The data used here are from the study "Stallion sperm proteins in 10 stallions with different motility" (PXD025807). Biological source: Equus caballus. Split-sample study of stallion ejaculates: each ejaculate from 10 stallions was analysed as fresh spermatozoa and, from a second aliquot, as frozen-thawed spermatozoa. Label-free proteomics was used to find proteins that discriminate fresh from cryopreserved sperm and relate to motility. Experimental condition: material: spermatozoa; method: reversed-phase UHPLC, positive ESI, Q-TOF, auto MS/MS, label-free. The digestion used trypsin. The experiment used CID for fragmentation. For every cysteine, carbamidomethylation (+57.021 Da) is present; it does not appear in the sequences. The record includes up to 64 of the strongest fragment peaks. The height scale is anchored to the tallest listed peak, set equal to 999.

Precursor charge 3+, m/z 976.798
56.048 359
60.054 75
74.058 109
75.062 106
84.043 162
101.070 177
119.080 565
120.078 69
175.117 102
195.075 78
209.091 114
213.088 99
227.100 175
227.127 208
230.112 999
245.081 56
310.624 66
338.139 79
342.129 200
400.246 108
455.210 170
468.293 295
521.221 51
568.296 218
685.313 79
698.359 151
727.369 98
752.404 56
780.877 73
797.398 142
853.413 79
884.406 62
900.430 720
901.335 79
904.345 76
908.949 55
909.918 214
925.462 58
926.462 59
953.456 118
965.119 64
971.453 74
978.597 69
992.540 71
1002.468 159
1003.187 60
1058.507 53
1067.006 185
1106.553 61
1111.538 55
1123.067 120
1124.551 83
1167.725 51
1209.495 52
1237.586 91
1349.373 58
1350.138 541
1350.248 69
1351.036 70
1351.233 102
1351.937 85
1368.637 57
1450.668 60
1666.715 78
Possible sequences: {"TQPEDLIQWAADYFGAMSHGEIPPVR": "90%"}
PTMs: none; Calculated mass: 2927.3912 Da; Share of listed intensity explained: 48%; Bonds covered: 7 of 25; Protein match: Rhophilin associated tail protein 1 (ROPN1, F6VE27); Position in protein: 28-53; Order not shown by the fragments: T1-Q2, P3-I7, A10-D12, Y13-I22, P23-V25
Assignments: 175.117 = y1, 468.293 = y4, 780.877 = y14++, 1002.468 = y18++, 1350.138 = y24++, 230.112 = b2, 797.398 = b7, 925.462 = b8, 1111.538 = b9, 1368.637 = b12, 900.430 = y17-H2O++, 213.088 = b2-NH3, 342.129 = internal PED, 455.210 = internal PEDL, 568.296 = internal PEDLI, 84.043 = Imm-E-H2O, 101.070 = Imm-Q, 120.078 = Imm-F, 926.462 = b8 isotope